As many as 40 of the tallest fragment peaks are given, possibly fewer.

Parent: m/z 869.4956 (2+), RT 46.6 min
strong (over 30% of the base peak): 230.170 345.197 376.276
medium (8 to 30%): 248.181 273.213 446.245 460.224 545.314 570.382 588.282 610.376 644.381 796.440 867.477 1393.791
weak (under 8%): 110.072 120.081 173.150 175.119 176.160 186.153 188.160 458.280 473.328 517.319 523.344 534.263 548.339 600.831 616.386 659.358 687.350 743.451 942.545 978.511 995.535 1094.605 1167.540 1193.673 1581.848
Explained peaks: 120.081 = immonium F, 230.170 = tag ion, 345.197 = b1, 376.276 = y1, 446.245 = b2, 517.319 = a3, 523.344 = y2, 545.314 = b3, 610.376 = y3, 616.386 = a4, 644.381 = b4, 743.451 = b5, 796.440 = y5, 867.477 = y6, 942.545 = b7, 978.511 = y7-NH3, 995.535 = y7, 1094.605 = y8, 1193.673 = y9, 1393.791 = y11
Likeliest peptide: (+229.16)-DTVVVQAGESFK(+229.16), 0.99
Molecular formula: C72[13C]8H130N16[15N]2O24
Theoretical neutral mass: 1736.9714 Da
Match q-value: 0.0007
Protein: Titin (Ttn, A2ASS6)
Observed mass: 1736.977 Da
Stretches of unproven order: G8-E9

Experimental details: The sample was sourced from Mus musculus. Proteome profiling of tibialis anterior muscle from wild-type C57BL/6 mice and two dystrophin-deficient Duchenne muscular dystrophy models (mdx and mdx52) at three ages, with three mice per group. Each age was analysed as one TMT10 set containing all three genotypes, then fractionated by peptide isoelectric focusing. Sample conditions: strain: C57BL/6 background; material: tibialis anterior muscle; health: mixed: healthy and Duchenne muscular dystrophy models; time: 16 weeks of age; multiplexed genotypes: wild type, mdx, mdx52 (3 mice each); fraction: IEF fraction 25. Digest: trypsin. MS2 spectra: HCD, acquired on Q Exactive.